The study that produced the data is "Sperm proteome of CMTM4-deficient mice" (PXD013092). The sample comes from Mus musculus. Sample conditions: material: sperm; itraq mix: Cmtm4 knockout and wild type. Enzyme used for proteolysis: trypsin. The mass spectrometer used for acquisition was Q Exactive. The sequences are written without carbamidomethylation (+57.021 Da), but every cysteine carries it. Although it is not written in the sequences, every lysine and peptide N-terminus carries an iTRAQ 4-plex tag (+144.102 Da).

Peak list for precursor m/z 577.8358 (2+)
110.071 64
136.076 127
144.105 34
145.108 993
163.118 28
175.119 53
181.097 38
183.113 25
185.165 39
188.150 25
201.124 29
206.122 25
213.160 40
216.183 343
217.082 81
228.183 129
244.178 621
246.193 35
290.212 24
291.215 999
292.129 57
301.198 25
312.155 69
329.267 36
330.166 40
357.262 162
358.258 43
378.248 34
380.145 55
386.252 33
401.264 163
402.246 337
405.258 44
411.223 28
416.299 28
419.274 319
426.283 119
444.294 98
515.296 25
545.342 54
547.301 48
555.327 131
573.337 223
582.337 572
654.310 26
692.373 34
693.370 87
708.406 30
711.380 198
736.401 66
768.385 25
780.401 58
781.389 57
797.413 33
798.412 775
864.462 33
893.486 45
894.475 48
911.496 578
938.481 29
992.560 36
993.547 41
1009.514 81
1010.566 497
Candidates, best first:
#1 VISEYQK 0.99
Modifications: only the fixed ones
Formula: C47[13C]6H87N11[15N]2O15
Calculated mass: 1153.6587 Da
Bond coverage: 6 of 6
From protein: N-acetylneuraminate-9-phosphate synthase (Nans, Q99J77)
Location: 199-205
Taxon: Mus musculus
Observed mass: 1153.657 Da
Order not fixed by the main ion series: none
Marked peaks: y1 = 291.215 | y2 = 419.274 | y3 = 582.337 | y4 = 711.380 | y5 = 798.412 | y6 = 911.496 | b1 = 244.178 | b2 = 357.262 | b3 = 444.294 | b4 = 573.337 | b5 = 736.401 | b6 = 864.462 | y2-H2O = 401.264 | y2-NH3 = 402.246 | y4-H2O = 693.370 | y5-H2O = 780.401 | y5-NH3 = 781.389 | y6-H2O = 893.486 | y6-NH3 = 894.475 | b3-H2O = 426.283 | b4-H2O = 555.327 | a1 = 216.183 | a2 = 329.267 | a3 = 416.299 | a4 = 545.342 | a5 = 708.406 | internal-IS-H2O = 183.113 | internal-IS = 201.124 | internal-SE = 217.082 | internal-YQ = 292.129 | internal-ISE-H2O = 312.155 | internal-ISE = 330.166 | internal-SEY = 380.145 | imm. Y = 136.076 | cleaved tag = 145.108